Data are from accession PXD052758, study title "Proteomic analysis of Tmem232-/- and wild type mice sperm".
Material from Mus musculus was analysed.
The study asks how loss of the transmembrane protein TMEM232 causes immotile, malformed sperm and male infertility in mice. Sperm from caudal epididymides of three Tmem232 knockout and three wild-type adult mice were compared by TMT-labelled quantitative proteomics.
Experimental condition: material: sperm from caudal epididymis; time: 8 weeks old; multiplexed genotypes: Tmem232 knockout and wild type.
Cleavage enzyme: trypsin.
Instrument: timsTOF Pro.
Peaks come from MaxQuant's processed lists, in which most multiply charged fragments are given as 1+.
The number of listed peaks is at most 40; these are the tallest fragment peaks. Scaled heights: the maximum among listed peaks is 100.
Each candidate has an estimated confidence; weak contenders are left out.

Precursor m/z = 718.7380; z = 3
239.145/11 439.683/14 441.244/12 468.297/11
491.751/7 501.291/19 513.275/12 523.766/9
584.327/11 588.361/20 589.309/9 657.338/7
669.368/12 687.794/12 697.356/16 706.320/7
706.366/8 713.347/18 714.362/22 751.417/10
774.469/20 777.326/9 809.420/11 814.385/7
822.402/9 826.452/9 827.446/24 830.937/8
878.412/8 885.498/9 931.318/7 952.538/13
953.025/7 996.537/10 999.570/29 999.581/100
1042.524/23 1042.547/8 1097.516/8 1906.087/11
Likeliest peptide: PLMVSWINTLPQSVSIIQK 90%
PTMs: none
Calculated monoisotopic mass: 2153.1918 Da
Mass error: +0.2 ppm
Explained intensity: 30%
Cleavages seen: 4 of 18
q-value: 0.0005
Residues the ladder does not order: P1-W6, N8-L10, P11-Q12, S13-K19
Peak labels:
- 774.469: y7
- 999.581: y9
- 714.362: b6
- 827.446: b7
- 885.498: y8-17